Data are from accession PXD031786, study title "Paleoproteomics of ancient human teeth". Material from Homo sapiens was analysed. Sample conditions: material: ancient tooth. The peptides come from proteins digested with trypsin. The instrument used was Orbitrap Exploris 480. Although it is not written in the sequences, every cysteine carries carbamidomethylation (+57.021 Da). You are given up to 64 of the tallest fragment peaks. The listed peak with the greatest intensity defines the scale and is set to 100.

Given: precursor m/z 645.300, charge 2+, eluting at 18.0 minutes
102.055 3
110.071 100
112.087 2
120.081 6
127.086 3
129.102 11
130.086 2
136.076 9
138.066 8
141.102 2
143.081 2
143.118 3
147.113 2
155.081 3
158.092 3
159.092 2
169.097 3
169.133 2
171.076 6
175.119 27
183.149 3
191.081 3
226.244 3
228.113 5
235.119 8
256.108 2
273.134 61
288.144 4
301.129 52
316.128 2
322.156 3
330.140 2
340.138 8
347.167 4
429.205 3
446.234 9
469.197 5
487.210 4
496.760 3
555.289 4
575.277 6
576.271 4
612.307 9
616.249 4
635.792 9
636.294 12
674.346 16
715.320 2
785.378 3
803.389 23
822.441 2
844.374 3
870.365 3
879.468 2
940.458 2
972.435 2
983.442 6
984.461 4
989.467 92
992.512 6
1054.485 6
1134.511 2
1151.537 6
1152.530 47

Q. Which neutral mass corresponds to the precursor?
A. 1288.585 Da, found by subtracting 1.00728 from the m/z and multiplying the difference by 2.

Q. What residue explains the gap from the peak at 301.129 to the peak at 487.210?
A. The interval measures 186.081 and matches tryptophan (W), residue mass 186.079.

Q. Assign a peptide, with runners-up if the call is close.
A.
* HYWEVEVGDR 99%

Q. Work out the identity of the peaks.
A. 175.119 is y1, 347.167 is y3, 446.234 is y4, 575.277 is y5, 288.144 is y5++, 674.346 is y6, 803.389 is y7, 989.467 is y8, 1152.530 is y9, 301.129 is b2, 487.210 is b3, 616.249 is b4, 715.320 is b5, 158.092 is y1-NH3, 330.140 is y3-NH3, 429.205 is y4-NH3, 785.378 is y7-H2O, 972.435 is y8-NH3, 1134.511 is y9-H2O, 469.197 is b3-H2O, 273.134 is a2, 636.294 is p-H2O++, 316.128 is WE internal, 102.055 is immonium E, 110.071 is immonium H, 112.087 is immonium R-NH3, 136.076 is immonium Y, 159.092 is immonium W

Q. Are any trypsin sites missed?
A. Zero.

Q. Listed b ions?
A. b2, b3, b4 and b5.